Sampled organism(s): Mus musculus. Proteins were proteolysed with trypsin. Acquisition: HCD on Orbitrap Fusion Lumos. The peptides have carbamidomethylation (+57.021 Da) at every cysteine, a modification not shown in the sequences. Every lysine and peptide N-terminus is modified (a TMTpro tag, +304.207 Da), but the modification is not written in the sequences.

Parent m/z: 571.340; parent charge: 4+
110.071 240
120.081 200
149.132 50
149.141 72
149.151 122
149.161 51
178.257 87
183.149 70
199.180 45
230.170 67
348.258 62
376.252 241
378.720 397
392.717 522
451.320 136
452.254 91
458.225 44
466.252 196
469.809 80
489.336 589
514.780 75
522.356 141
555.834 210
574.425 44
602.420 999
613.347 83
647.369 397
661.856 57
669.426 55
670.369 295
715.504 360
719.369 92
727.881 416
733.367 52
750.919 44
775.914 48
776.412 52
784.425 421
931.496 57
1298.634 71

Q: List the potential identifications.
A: AILILDNDGDRLFAK (firm)

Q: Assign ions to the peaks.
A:
120.08: immonium F
348.26: a1
376.25: b1
451.32: y1
469.81: y5²⁺
489.34: b2
522.36: y2
555.83: y7²⁺
574.43: a3
602.42: b3
613.35: y8²⁺
661.86: y9-NH3²⁺
669.43: y3
670.37: y9²⁺
715.50: b4
719.37: y10-NH3²⁺
727.88: y10²⁺
750.92: b11²⁺
775.91: y11-NH3²⁺
776.41: y11-NH3²⁺ iso1
784.43: y11²⁺

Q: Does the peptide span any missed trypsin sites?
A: 1 left uncut: after R11.

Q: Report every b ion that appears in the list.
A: b1, b2, b3, b4 and b11.